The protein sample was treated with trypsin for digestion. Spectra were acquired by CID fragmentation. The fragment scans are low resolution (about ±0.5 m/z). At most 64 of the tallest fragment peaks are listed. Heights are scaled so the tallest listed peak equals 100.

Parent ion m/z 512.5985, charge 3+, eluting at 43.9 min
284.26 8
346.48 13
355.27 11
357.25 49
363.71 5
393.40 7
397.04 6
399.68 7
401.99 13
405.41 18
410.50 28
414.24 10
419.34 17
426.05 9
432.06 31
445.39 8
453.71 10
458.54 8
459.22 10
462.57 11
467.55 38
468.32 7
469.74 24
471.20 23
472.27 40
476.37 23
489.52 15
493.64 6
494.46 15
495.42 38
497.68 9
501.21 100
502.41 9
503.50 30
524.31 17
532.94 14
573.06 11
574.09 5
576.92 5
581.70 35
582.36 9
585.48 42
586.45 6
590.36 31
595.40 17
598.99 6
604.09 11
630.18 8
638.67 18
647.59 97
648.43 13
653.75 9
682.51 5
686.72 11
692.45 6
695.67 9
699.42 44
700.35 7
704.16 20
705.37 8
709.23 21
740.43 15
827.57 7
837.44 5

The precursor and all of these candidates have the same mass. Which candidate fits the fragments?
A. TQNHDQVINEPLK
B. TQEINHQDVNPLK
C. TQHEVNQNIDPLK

Answer: C
Matched b and y ions per candidate: 7 for A, 10 for B and 18 for C.

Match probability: 99%
Labelled peaks: {"357.25": "y(3)", "699.42": "y(6)", "585.48": "y(5) or y(10)^2", "472.27": "y(4)", "590.36": "b(10)^2", "471.20": "y(8)^2", "476.37": "b(8)^2", "638.67": "b(11)^2", "419.34": "b(7)^2", "595.40": "b(5)", "532.94": "b(9)^2", "355.27": "b(6)^2", "414.24": "y(7)^2", "653.75": "y(11)^2", "695.67": "b(12)^2", "700.35": "y(6)+i", "827.57": "y(7)", "837.44": "b(7)"}